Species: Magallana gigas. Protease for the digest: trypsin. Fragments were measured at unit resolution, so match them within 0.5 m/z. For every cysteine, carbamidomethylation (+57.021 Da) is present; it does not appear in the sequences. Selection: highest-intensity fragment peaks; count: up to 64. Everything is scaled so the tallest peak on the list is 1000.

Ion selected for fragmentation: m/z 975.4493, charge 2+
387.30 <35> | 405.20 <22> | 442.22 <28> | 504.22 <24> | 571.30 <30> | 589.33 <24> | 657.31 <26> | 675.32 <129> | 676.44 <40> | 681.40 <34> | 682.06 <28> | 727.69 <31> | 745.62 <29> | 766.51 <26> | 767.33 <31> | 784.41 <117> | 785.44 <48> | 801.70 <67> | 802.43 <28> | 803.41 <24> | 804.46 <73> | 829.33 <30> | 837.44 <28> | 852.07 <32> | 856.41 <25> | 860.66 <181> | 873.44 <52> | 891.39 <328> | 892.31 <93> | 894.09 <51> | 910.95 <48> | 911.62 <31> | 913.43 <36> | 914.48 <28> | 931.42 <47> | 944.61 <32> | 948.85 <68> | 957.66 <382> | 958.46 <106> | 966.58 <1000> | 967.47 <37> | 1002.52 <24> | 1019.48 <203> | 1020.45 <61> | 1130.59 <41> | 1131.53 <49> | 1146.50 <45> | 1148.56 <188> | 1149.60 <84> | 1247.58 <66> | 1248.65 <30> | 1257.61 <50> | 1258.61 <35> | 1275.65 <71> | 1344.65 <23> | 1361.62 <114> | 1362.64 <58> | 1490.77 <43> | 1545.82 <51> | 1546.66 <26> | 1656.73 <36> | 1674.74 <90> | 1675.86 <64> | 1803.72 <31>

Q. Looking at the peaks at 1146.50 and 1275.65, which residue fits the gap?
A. The distance between the peaks is 129.15, which fits the residue mass of glutamate (E), 129.04.

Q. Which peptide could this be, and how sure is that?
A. ETTQENVEKSEGNVEEK 99%

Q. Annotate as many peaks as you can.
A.
405.20	y3
504.22	y4
675.32	y6
804.46	y7
891.39	y8
1019.48	y9
1148.56	y10
1361.62	y12
681.40	y12^2
1490.77	y13
860.66	y15^2
910.95	y16^2
589.33	b5
802.43	b7
931.42	b8
1146.50	b10
1275.65	b11
1545.82	b14
1674.74	b15
657.31	y6-H2O
873.44	y8-H2O
1002.52	y9-NH3
1130.59	y10-H2O
1131.53	y10-NH3
1344.65	y12-NH3
442.22	b4-H2O
571.30	b5-H2O
784.41	b7-H2O
913.43	b8-H2O
1257.61	b11-H2O
1656.73	b15-H2O
966.58	precursor-H2O^2
676.44	y6 iso1
892.31	y8 iso1
1020.45	y9 iso1
1149.60	y10 iso1
1362.64	y12 iso1
1546.66	b14 iso1
1675.86	b15 iso1

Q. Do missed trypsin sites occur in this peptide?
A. 1 found, after K9.

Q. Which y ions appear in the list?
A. y3, y4, y6, y7, y8, y9, y10, y12, y13, y15 and y16.